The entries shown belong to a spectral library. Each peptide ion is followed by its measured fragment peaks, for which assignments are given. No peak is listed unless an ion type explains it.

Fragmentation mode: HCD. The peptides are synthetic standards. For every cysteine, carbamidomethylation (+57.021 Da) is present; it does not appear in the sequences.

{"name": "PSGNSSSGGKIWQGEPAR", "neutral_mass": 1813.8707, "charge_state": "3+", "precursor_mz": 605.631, "peak_mz": [157.10, 159.09, 175.12, 185.09, 186.12, 224.10, 242.11, 320.16, 339.13, 343.21, 356.16, 422.21, 426.16, 430.20, 443.19, 477.74, 486.74, 529.27, 571.31, 579.78, 599.63, 599.82, 599.96, 640.31, 643.34, 657.33, 686.85, 721.85, 730.37, 731.30, 736.84, 778.38, 785.37, 787.39, 807.39, 815.90, 843.41, 850.41, 850.91, 859.42, 954.46, 956.50, 972.47, 973.48], "ab": [15, 9, 8, 22, 4, 4, 5, 11, 3, 23, 12, 10, 4, 5, 7, 6, 20, 50, 4, 8, 27, 12, 55, 6, 24, 34, 35, 4, 36, 4, 6, 5, 9, 15, 6, 62, 47, 9, 11, 100, 4, 15, 4, 4], "ion": ["a2", "imm. W", "y1", "b2", "int(GK)", "b3-H2O", "b3", "y6-H2O^2", "b4-NH3", "y3", "b4", "y7^2", "b5-NH3", "b10^2", "b5", "b11-H2O^2", "b11^2", "y5", "y10^2", "b12^2", "parent-H2O^3", "y11^2", "parent-NH3^3", "y6-NH3", "y12^2", "y6", "y13^2", "y14-NH3^2", "y14^2", "b9", "b15^2", "y15-H2O^2", "b16^2", "y15^2", "y16-NH3^2", "y16^2", "y7", "y17-H2O^2", "y17-H2O^2 13C", "y17^2", "b11-H2O", "y8", "b11", "b11 13C"]}
P(correct): 99%

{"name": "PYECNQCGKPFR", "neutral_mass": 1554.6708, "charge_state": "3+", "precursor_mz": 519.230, "peak_mz": [133.04, 136.08, 175.12, 186.12, 226.15, 233.13, 261.12, 265.12, 293.11, 382.70, 390.17, 419.24, 438.21, 486.88, 503.75, 513.23, 513.56, 547.33, 575.25, 583.76, 604.36, 639.28, 648.28, 721.30, 729.82, 764.39, 792.30, 892.44, 1006.49], "ab": [4, 6, 7, 4, 4, 52, 20, 3, 4, 3, 9, 57, 4, 4, 9, 7, 15, 3, 4, 36, 18, 24, 95, 6, 100, 12, 4, 4, 3], "ion": ["imm. C(cam)", "imm. Y", "y1", "int(GK)", "int(KP)", "a2", "b2", "int(YE-CO)", "int(YE)", "y6^2", "b3", "y3", "y7-NH3^2", "y11^3", "y8^2", "parent-H2O^3", "parent-NH3^3", "y4", "y9-NH3^2", "y9^2", "y5", "y10-H2O^2", "y10^2", "y11-NH3^2", "y11^2", "y6", "b6", "y7", "y8"]}
P(correct): 99%

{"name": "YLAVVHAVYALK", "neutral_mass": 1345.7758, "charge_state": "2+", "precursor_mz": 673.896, "peak_mz": [110.07, 129.10, 130.09, 136.08, 143.12, 147.11, 157.13, 171.11, 181.11, 185.13, 209.10, 235.11, 237.13, 242.19, 249.16, 260.20, 263.14, 270.18, 277.15, 284.20, 308.17, 331.24, 334.18, 336.20, 348.19, 401.23, 405.21, 407.24, 419.27, 447.26, 450.77, 471.24, 494.30, 593.37, 664.40, 683.39, 726.43, 754.43, 801.46, 853.49, 900.53, 999.60, 1070.63], "ab": [19, 17, 19, 100, 10, 24, 4, 7, 3, 7, 18, 5, 11, 3, 99, 15, 5, 3, 83, 6, 33, 9, 16, 7, 48, 14, 10, 32, 7, 8, 4, 10, 18, 12, 18, 5, 3, 13, 18, 7, 10, 3, 6], "ion": ["imm. H", "y1-H2O", "y1-NH3", "imm. Y", "int(AV-CO)", "y1", "int(LA-CO)", "int(AV)", "int(HA-CO)", "int(LA)", "int(HA)", "int(YA)", "int(VH)", "y2-H2O", "a2", "y2", "int(VY)", "int(AVV)", "b2", "int(LAV)", "int(VHA)", "y3", "int(AVY)", "int(VVH)", "b3", "y7^2", "int(AVYA)", "int(AVVH)", "a4", "b4", "y8^2", "int(HAVY)", "y4", "y5", "y6", "b6", "a7", "b7", "y7", "b8", "y8", "y9", "y10"]}
P(correct): 99%

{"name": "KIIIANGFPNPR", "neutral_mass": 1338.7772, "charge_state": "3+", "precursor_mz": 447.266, "peak_mz": [120.08, 157.13, 172.07, 175.12, 185.13, 186.09, 199.18, 212.10, 227.18, 242.14, 255.14, 272.17, 315.67, 327.22, 355.27, 355.73, 356.19, 386.21, 441.26, 466.24, 468.35, 469.28, 483.27, 539.39, 630.34, 687.36, 692.45, 693.43, 710.46, 857.52], "ab": [46, 2, 1, 3, 1, 2, 4, 2, 3, 17, 4, 6, 2, 3, 3, 4, 2, 5, 1, 2, 6, 2, 100, 7, 3, 4, 4, 6, 22, 2], "ion": ["imm. F", "int(IA-CO)", "int(NG)", "y1", "int(IA)", "int(AN)", "int(II-CO)", "int(PN)", "int(II)", "y4^2", "y2-NH3", "y2", "y5^2", "b6^2", "b3", "b7^2", "int(IANG)", "y3", "parent-H2O^3", "y4-NH3", "b4", "b9-NH3^2", "y4", "b5", "y5", "y6", "b7-H2O", "b7-NH3", "b7", "b8"]}
P(correct): 99%

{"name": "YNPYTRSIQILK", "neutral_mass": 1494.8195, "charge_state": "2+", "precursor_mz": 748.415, "peak_mz": [101.07, 129.10, 130.09, 136.08, 147.11, 199.18, 227.17, 233.13, 242.19, 250.12, 260.20, 261.08, 261.12, 278.11, 329.18, 373.28, 518.27, 601.35, 609.86, 666.88, 718.39, 795.37, 865.38, 882.41, 958.61, 967.50, 995.50, 1095.55, 1106.53, 1123.55, 1201.69, 1208.64, 1218.72, 1236.64, 1321.72, 1349.73], "ab": [6, 42, 31, 100, 55, 5, 5, 13, 6, 14, 44, 26, 7, 40, 4, 8, 6, 6, 21, 6, 11, 5, 5, 6, 11, 9, 11, 17, 6, 50, 10, 43, 65, 15, 14, 5], "ion": ["imm. Q", "y1-H2O", "y1-NH3", "imm. Y", "y1", "int(IL-CO)", "int(IL)", "int(PY-CO)", "y2-H2O", "a2", "y2", "b2-NH3", "int(PY)", "b2", "int(SIQ)", "y3", "int(PYTR)", "y10-NH3^2", "y10^2", "y11^2", "int(PYTRSI)", "b6", "b7-NH3", "b7", "y8", "a8", "b8", "a9", "b9-NH3", "b9", "y10-NH3", "a10", "y10", "b10", "a11", "b11"]}
P(correct): 99%

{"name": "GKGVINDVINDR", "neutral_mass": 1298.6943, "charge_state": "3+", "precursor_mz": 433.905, "peak_mz": [175.12, 186.12, 228.13, 230.08, 259.14, 270.18, 273.12, 290.14, 314.22, 329.14, 334.17, 342.21, 342.69, 343.16, 387.16, 404.19, 427.30, 455.30, 500.25, 517.27, 552.32, 569.34, 616.34, 666.36, 667.34, 684.37, 731.37, 766.41, 783.44], "ab": [12, 4, 2, 5, 4, 1, 2, 3, 2, 1, 1, 7, 6, 2, 4, 40, 2, 8, 3, 100, 1, 3, 8, 1, 4, 43, 6, 3, 8], "ion": ["y1", "b2", "int(IN)", "int(ND)", "y4^2", "int(GVI)", "y2-NH3", "y2", "a4", "int(NDV)", "b7-NH3^2", "b4", "b7^2", "int(IND)", "y3-NH3", "y3", "a5", "b5", "y4-NH3", "y4", "b6-NH3", "b6", "y5", "b7-H2O", "b7-NH3", "b7", "y6", "b8-NH3", "b8"]}
P(correct): 99%